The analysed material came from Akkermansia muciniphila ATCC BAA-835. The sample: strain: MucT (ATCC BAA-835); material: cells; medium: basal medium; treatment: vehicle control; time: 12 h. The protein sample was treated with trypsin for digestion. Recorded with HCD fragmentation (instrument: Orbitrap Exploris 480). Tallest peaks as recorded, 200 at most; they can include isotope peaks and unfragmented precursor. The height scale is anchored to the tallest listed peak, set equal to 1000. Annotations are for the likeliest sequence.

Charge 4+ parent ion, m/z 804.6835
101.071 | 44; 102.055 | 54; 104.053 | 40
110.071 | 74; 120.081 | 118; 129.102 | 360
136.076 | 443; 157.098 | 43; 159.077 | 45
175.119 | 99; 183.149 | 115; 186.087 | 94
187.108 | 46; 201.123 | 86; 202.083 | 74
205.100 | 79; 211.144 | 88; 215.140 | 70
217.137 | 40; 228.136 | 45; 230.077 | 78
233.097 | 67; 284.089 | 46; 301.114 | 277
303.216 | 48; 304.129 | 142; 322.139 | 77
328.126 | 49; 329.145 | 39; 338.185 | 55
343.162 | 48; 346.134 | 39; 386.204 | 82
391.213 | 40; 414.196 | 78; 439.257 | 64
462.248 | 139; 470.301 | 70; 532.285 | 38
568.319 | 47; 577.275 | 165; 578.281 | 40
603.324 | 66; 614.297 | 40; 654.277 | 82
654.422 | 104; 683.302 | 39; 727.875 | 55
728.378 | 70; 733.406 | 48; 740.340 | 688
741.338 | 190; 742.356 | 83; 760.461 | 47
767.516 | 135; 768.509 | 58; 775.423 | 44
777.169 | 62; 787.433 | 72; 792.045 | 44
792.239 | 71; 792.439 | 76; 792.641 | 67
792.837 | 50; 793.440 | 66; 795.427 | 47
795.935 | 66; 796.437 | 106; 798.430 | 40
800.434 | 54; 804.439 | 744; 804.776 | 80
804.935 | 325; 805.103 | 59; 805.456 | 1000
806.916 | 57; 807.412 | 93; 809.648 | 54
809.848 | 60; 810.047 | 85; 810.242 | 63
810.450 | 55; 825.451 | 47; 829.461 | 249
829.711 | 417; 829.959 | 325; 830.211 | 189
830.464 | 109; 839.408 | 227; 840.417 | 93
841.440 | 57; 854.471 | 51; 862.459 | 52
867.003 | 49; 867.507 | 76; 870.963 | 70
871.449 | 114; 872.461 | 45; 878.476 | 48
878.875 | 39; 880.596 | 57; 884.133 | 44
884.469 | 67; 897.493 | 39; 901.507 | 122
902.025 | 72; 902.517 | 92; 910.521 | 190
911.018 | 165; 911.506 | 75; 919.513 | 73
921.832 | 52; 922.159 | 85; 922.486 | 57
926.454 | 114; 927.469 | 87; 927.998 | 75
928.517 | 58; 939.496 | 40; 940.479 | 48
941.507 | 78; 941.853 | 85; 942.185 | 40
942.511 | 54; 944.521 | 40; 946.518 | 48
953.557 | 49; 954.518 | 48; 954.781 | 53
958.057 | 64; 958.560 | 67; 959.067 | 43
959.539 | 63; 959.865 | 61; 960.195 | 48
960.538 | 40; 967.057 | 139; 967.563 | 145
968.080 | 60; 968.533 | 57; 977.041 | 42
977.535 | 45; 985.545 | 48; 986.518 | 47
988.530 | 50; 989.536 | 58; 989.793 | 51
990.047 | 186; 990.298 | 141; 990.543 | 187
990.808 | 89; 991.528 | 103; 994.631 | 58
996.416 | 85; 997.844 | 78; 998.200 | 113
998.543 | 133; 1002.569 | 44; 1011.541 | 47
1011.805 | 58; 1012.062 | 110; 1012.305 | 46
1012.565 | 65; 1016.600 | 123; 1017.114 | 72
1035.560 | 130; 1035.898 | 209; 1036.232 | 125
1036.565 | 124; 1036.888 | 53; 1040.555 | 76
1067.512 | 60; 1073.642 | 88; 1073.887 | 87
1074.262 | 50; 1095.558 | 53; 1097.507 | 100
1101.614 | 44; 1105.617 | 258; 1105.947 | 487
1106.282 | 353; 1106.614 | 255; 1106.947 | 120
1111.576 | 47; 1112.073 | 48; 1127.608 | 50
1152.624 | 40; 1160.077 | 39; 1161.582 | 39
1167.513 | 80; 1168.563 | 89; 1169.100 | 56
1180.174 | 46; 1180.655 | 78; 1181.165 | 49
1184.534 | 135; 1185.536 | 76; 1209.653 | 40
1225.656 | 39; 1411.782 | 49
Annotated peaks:
175.119: y1
391.213: y3
462.248: y4
577.275: y5
740.340: y6
839.408: y7
926.454: y8
1097.507: y10
1184.534: y11
742.356: y14²⁺
1168.563: y23²⁺
470.301: b4
654.422: b6
767.516: b7
880.596: b8
994.631: b10
867.003: b17²⁺
910.521: b18²⁺
967.057: b19²⁺
1016.600: b20²⁺
1167.513: y11-NH3
1160.077: y23-NH3²⁺
901.507: b18-H2O²⁺
958.057: b19-H2O²⁺
1180.174: b24-H2O²⁺
1180.655: b24-NH3²⁺
201.123: a2
800.434: parent-NH3⁴⁺
228.136: int. LGG
346.134: int. SGNS
102.055: Imm-E
136.076: Imm-Y
578.281: y5 13C
741.338: y6 13C
840.417: y7 13C
867.507: b17²⁺ 13C
911.018: b18²⁺ 13C
958.560: b19-H2O²⁺ 13C
959.067: b19-H2O²⁺ 13C2
967.563: b19²⁺ 13C
1181.165: b24-NH3²⁺ 13C
1185.536: y11 13C
Likeliest peptide: DLKIALLLGGPGAEREVSLVSGNSVYDALCR
Match confidence: 99%
Next best: -
Error: +0.9 ppm
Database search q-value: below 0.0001
Protein match: D-alanine--D-alanine ligase (ddl, B2UPW3)
Location: 7-37